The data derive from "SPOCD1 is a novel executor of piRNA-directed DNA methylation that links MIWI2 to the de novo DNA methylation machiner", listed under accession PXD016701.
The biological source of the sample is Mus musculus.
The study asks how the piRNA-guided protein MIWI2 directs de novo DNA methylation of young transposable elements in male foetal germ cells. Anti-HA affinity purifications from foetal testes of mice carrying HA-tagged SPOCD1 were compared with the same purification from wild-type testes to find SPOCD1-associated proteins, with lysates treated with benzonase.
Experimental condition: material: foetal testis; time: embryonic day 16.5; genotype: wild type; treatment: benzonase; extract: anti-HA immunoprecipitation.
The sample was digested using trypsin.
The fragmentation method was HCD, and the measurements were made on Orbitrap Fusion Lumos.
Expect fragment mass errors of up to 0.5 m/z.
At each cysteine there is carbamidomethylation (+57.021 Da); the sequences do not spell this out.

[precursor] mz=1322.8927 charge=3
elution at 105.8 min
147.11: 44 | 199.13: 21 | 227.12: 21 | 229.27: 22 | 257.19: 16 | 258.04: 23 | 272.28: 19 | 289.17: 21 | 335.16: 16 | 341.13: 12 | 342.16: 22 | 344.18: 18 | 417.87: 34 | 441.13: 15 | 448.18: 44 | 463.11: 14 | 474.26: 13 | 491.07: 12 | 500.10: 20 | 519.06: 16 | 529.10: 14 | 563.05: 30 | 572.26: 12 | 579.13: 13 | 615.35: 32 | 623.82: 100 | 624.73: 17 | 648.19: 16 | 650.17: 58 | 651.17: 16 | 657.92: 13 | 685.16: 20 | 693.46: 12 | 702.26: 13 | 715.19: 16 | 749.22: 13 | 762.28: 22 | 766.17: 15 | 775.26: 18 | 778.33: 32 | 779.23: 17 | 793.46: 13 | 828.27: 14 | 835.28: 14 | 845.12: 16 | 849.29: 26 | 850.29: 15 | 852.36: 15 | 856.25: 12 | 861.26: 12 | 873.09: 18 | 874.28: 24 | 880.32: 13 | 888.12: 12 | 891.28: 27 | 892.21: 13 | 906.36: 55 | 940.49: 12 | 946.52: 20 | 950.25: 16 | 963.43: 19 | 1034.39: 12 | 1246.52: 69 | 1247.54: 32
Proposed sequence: DLIETCCAAGQQWAIDNDECQEIPENGAQSDICR
Certainty: 90%
Calculated mass: 3965.6561 Da; Explained intensity: 41%; Bonds covered: 11 of 33; Protein's organism: Mus musculus; Measured neutral mass: 3965.656 Da; Stretches of unproven order: D1-I3, E4-T5, C6-A8, G10-I23, P24-N26, S30-D31, C33-R34
Peaks accounted for: 335.16 = y2; 342.16 = b3; 448.18 = y3; 572.26 = b5; 623.82 = y11++; 650.17 = y5; 651.17 = y5 isotope; 778.33 = y6; 779.23 = y6 isotope; 849.29 = y7; 850.29 = y7 isotope; 874.28 = b7-H2O; 906.36 = y8; 963.43 = b8; 1034.39 = b9; 1246.52 = y11; 1247.54 = y11 isotope